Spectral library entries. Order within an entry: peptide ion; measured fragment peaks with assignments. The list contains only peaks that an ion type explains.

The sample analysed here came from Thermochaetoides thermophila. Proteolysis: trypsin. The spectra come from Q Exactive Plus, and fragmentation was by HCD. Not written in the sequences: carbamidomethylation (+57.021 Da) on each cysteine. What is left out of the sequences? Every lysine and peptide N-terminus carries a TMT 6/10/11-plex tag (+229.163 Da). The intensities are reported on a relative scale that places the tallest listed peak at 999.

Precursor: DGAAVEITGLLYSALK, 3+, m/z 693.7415
102.055 39 E immonium
136.075 124 Y immonium
159.075 30 int TG
227.174 23 int LL
230.169 106 intact tag
249.160 39 int LY-CO
254.149 40 int ITG-H2O
272.159 46 int ITG
277.153 22 int LY
284.196 21 int GLL
376.274 606 y1
443.246 212 int VEIT
473.255 31 b3
489.359 673 y2
544.292 201 b4
560.396 473 y3
629.419 38 y4-H2O
643.360 332 b5
647.428 772 y4
744.408 23 a6
772.402 999 b6
792.481 46 y5-H2O
810.491 906 y5
857.488 22 a7
885.487 252 b7
923.575 234 y6
968.524 35 b8-H2O
986.533 90 b8
1025.545 113 b9-H2O
1036.660 26 y7
1043.554 739 b9
1093.679 63 y8
1128.648 41 a10
1156.639 313 b10
1194.726 30 y9
1269.723 84 b11
Confidence: 99%

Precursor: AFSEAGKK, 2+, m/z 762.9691
230.170 999 intact tag
273.211 178 a1
301.206 427 b1
376.275 282 y1
420.279 65 a2
431.298 131 y4++
448.275 240 b2
495.820 83 y5++
535.307 137 b3
539.337 82 y6++
575.336 84 b7++
612.872 194 y7++
636.353 60 a4
664.349 322 b4
733.533 68 y2
735.387 161 b5
753.964 400 p-H2O++
790.553 288 y3
861.589 325 y4
990.628 178 y5
1077.665 395 y6
1121.677 52 a7
1149.668 152 b7
1224.734 486 y7
Confidence: 99%

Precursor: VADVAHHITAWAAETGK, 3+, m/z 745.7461
110.071 740 H immonium
159.091 55 W immonium
223.155 94 int HI-CO
230.170 281 intact tag
251.149 91 int HI
329.238 64 b1
376.275 211 y1
411.736 227 b6++
433.296 198 y2
480.265 798 b7++
515.301 249 b3
534.344 313 y3
536.808 349 b8++
578.326 380 b9-H2O++
587.331 225 b9++
613.845 292 b10-H2O++
614.370 161 b4
622.850 320 b10++
645.372 70 y4-H2O
663.387 312 y4
685.407 623 b5
707.388 73 y11++
715.890 113 b11++
734.424 701 y5
751.408 269 b12++
786.928 69 b13++
787.427 73 b13++ isotope
794.473 170 a6
805.461 606 y6
822.466 999 b6
851.449 60 b14++
959.526 66 b7
991.539 411 y7
1062.578 218 y8
1163.624 522 y9
1276.710 167 y10
Confidence: 99%

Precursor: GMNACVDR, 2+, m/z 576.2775
112.087 82 R-NH3 immonium
133.043 126 C(cam) immonium
158.092 94 y1-NH3
175.118 999 y1
230.170 296 intact tag
273.119 157 y2-NH3
287.191 87 b1
290.145 44 y2
372.187 49 y3-NH3
389.213 32 y3
390.236 52 a2
418.231 120 b2
504.280 28 a3
532.218 32 y4-NH3
532.274 247 b3
549.244 42 y4
567.272 72 p-H2O++
567.767 165 p-NH3++
603.311 377 b4
620.280 72 y5
717.295 57 y6-NH3
734.326 106 y6
735.346 157 a5
763.341 463 b5
834.417 74 a6
862.409 147 b6
865.365 78 y7
960.414 36 b7-NH3
977.438 748 b7
Confidence: 99%

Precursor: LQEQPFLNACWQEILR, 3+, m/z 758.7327
120.080 35 F immonium
158.092 25 y1-NH3
159.091 60 W immonium
175.119 106 y1
186.087 26 int NA
217.133 239 int PF-CO
230.169 87 intact tag
240.097 26 int QE-H2O
245.128 75 int PF
258.107 38 int QE
288.203 72 y2
299.169 30 int LNA
343.253 74 b1
346.116 25 int NAC
358.211 32 int PFL
401.285 68 y3
471.312 181 b2
472.253 30 int PFLN
530.328 88 y4
543.293 33 int PFLNA
572.359 32 a3
600.354 254 b3
641.362 36 y5-NH3
658.387 157 y5
700.417 127 a4
728.412 999 b4
825.467 27 b5
844.466 239 y6
944.543 61 a6
955.507 35 b6-NH3
972.532 257 b6
1004.495 313 y7
1057.626 25 a7
1075.532 221 y8
1085.620 78 b7
1172.543 67 y9-NH3
1189.574 407 y9
1199.655 50 b8
1270.692 35 b9
1285.630 62 y10-NH3
1302.656 161 y10
1449.726 24 y11
1450.722 27 y11 isotope
1546.780 32 y12
1547.783 40 y12 isotope
Confidence: 99%